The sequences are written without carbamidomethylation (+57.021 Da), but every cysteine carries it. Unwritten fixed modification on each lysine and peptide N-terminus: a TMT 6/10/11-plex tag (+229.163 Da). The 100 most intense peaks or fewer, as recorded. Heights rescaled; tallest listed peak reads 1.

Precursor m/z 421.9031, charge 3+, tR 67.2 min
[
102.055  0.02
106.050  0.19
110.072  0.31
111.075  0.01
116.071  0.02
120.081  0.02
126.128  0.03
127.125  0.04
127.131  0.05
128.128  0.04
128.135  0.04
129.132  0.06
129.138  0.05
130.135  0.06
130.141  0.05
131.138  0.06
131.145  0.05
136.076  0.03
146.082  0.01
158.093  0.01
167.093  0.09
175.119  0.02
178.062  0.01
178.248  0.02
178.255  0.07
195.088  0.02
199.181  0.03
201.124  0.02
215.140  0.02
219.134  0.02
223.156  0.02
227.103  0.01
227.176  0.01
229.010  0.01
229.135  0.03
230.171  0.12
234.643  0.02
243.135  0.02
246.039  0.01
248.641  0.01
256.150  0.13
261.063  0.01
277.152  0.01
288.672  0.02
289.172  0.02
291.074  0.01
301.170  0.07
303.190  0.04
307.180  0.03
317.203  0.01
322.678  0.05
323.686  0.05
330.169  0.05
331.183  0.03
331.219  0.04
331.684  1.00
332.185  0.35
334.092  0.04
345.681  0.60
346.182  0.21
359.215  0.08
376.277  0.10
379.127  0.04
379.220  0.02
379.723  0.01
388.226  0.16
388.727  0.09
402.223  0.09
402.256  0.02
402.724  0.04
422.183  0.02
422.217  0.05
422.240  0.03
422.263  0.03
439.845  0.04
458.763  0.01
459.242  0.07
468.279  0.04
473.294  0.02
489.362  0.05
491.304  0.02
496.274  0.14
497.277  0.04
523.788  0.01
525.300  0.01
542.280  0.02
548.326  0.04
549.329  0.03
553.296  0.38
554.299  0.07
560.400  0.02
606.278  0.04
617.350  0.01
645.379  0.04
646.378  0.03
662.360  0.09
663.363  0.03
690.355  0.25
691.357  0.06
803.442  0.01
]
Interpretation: EHGHILELS
Conf.: firm
Lower-ranked matches: none close
Modified residues: only the fixed ones; Calculated mass: 1262.6822 Da; Precursor mass error: +4.2 ppm; Share of listed intensity explained: 54%; Bond coverage: 8 of 8; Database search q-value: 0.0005; Source protein: Ferric uptake regulator, Fur family (Dhaf_4078, B8FT71); Protein positions: 65-73; Neutral mass: 1262.687 Da; Cleavage: one end was not made by the enzyme
Matched peaks: 345.681 b4 2+; 553.296 b3; 110.072 imm H; 690.355 b4; 346.182 b4 2+ M+1; 106.050 y1; 496.274 b2; 230.171 tag ion; 402.223 b5 2+; 167.093 int(HG-CO); 662.360 a4; 359.215 b1; 554.299 b3 M+1; 130.135 tag reporter; 691.357 b4 M+1; 131.138 tag reporter; 129.132 tag reporter; 131.145 tag reporter; 130.141 tag reporter; 129.138 tag reporter; 127.131 tag reporter; 330.169 y3-H2O; 127.125 tag reporter; 402.724 b5 2+ M+1; 128.128 tag reporter; 331.219 a1; 128.135 tag reporter; 468.279 a2; 497.277 b2 M+1; 126.128 tag reporter; 663.363 a4 M+1; 199.181 int(IL-CO); 219.134 y2; 243.135 int(LE); 195.088 int(HG); 102.055 imm E; 215.140 int(LE-CO); 201.124 y2-H2O; 248.641 b2 2+; 227.176 int(IL); 803.442 b5; 111.075 imm H M+1; 277.152 b3 2+; 458.763 b6 2+; 525.300 a3

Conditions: Sampled organism(s): Desulfitobacterium hafniense DCB-2. Sample conditions: strain: DCB-2; material: cells; extract: OFF-Gel peptide fraction; fraction: 04. The protease here was trypsin. Instrument = Orbitrap Fusion Lumos; fragmentation = HCD.